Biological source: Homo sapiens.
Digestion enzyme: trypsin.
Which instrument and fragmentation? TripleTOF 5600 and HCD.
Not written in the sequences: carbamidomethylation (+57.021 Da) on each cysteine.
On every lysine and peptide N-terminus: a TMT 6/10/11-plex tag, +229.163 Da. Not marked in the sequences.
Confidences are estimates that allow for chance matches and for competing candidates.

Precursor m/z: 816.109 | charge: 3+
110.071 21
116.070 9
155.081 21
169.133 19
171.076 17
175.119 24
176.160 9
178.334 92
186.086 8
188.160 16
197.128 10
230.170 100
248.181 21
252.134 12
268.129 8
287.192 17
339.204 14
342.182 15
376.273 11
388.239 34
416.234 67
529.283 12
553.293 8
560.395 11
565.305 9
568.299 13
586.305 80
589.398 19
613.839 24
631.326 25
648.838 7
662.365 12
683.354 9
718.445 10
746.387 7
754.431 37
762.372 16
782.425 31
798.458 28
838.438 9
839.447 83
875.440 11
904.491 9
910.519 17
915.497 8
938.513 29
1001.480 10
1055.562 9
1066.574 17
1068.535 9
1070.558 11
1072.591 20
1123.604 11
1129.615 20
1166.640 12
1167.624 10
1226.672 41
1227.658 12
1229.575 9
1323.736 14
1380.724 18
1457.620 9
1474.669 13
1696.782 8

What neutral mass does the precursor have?
Using (m/z − 1.00728) × 3, the mass is 2445.305 Da.

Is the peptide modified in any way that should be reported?
Yes. On the peptide: oxidation on P3.

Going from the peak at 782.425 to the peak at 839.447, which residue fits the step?
Gap: 57.022 | Match: glycine (G) | Residue mass: 57.021

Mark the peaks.
155.081  int(GP)
169.133  int(PV-CO)
171.076  int(P[Oxidation]G)
175.119  y1
186.086  int(QG)
197.128  int(PV)
230.170  cleaved tag
252.134  int(GPP)
268.129  int(P[Oxidation]GP)
287.192  b1
388.239  a2
416.234  b2
529.283  b3
565.305  y9(2+)
568.299  b4-H2O
586.305  b4
589.398  y3
613.839  y10(2+)
662.365  y11(2+)
683.354  b5
718.445  y4
746.387  y13-NH3(2+)
754.431  a6
782.425  b6
839.447  b7
910.519  a8
938.513  b8
1055.562  y8-NH3
1066.574  b9
1072.591  y8
1123.604  b10
1129.615  y9
1226.672  y10
1323.736  y11

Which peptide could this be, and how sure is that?
GEP[Oxidation]GPVGVQGPPGPAGEEGKR (90%)

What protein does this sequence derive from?
Collagen alpha-1(I) chain (COL1A1, P02452), residues 449 to 469.